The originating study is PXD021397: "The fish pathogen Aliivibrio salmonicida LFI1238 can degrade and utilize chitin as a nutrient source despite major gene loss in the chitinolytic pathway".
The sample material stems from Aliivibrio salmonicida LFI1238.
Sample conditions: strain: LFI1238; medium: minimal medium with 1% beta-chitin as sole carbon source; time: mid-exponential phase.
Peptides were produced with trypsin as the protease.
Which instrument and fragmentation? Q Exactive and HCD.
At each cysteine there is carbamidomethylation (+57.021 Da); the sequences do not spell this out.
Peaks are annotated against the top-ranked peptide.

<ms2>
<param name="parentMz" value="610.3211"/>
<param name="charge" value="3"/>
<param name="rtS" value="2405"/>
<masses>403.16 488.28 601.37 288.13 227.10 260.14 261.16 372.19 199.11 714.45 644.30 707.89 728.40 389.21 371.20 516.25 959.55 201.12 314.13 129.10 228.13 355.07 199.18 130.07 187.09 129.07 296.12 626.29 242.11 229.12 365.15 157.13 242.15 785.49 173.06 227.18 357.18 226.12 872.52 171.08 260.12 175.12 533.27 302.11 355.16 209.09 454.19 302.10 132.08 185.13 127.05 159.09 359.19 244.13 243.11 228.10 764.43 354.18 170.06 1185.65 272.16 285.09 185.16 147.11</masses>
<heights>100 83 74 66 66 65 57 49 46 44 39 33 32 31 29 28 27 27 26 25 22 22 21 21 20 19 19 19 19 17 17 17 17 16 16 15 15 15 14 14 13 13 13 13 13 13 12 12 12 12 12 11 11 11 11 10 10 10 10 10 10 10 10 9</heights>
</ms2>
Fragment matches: [(147.11, "y1"), (261.16, "y2"), (389.21, "y3"), (488.28, "y4"), (601.37, "y5"), (714.45, "y6"), (785.49, "y7"), (872.52, "y8"), (959.55, "y9"), (1185.65, "y11"), (288.13, "b2"), (403.16, "b3"), (516.25, "b4"), (644.30, "b5"), (129.10, "y1-H2O"), (244.13, "y2-NH3"), (371.20, "y3-H2O"), (372.19, "y3-NH3"), (626.29, "b5-H2O"), (260.14, "a2"), (157.13, "internal AI-CO"), (185.13, "internal AI"), (199.11, "internal PE-CO"), (199.18, "internal II-CO"), (201.12, "internal DL-CO"), (209.09, "internal PE-H2O"), (226.12, "internal QP"), (227.10, "internal PE"), (227.18, "internal II"), (228.13, "internal VQ"), (229.12, "internal DL"), (242.15, "internal LQ"), (243.11, "internal QN"), (272.16, "internal SAI"), (296.12, "internal PES-H2O"), (302.11, "internal WD"), (314.13, "internal PES"), (355.16, "internal QPE"), (357.18, "internal DLQ"), (359.19, "internal SSAI"), (159.09, "immonium W")]
Matches:
#1 TWDLQPESSAIIVQNK - 99%
Modifications: none
Molecular formula: C81H129N21O27
Monoisotopic mass: 1827.9367 Da
Mass error: +2.6 ppm
Intensity explained: 77%
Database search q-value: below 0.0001
Taxon: Aliivibrio salmonicida
Observed mass: 1827.941 Da
Order not fixed by the main ion series: T1-W2, P6-E7